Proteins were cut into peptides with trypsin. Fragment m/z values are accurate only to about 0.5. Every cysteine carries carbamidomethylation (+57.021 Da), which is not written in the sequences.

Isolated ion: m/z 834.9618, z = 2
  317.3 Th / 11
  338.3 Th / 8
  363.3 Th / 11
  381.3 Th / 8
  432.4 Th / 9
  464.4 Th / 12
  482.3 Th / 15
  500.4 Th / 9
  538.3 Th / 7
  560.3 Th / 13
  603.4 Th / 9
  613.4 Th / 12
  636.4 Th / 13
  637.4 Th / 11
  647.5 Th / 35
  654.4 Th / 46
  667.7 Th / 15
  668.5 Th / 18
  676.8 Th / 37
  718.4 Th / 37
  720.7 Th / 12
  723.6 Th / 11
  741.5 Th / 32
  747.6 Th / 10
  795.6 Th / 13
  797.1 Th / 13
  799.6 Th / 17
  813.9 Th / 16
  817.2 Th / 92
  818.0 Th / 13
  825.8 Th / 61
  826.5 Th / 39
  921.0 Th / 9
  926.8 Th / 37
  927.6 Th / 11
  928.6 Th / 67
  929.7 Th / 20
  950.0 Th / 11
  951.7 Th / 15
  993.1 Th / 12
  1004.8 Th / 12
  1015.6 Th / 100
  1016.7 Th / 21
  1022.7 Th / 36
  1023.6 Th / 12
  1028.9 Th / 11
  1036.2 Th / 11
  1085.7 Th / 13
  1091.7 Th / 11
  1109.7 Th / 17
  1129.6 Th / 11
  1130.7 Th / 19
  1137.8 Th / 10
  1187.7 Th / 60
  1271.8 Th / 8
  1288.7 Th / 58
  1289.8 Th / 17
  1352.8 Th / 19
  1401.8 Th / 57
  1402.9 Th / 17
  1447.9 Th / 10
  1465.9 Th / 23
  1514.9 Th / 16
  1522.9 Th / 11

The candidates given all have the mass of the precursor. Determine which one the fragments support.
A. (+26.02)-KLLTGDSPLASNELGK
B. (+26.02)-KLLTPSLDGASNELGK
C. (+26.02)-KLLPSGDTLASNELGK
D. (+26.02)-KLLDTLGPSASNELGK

Answer: A
Number of matched b and y ions: 23 for A, 17 for B, 15 for C and 16 for D.

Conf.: 90%
Peak assignments: 317.3 -> y3, 363.3 -> b3-H2O, 381.3 -> b3, 464.4 -> b4-H2O, 482.3 -> b4, 560.3 -> y5, 636.4 -> b6-H2O, 647.5 -> y6, 654.4 -> b6, 676.8 -> b13++, 718.4 -> y7, 723.6 -> b7-H2O, 741.5 -> b7, 825.8 -> precursor-H2O++, 928.6 -> y9, 929.7 -> y9 iso1, 951.7 -> b9, 1015.6 -> y10, 1016.7 -> y10 iso1, 1022.7 -> b10, 1023.6 -> b10 iso1, 1091.7 -> b11-H2O, 1109.7 -> b11, 1130.7 -> y11, 1187.7 -> y12, 1271.8 -> y13-NH3, 1288.7 -> y13, 1289.8 -> y13 iso1, 1352.8 -> b13, 1401.8 -> y14, 1402.9 -> y14 iso1, 1447.9 -> b14-H2O, 1465.9 -> b14, 1514.9 -> y15, 1522.9 -> b15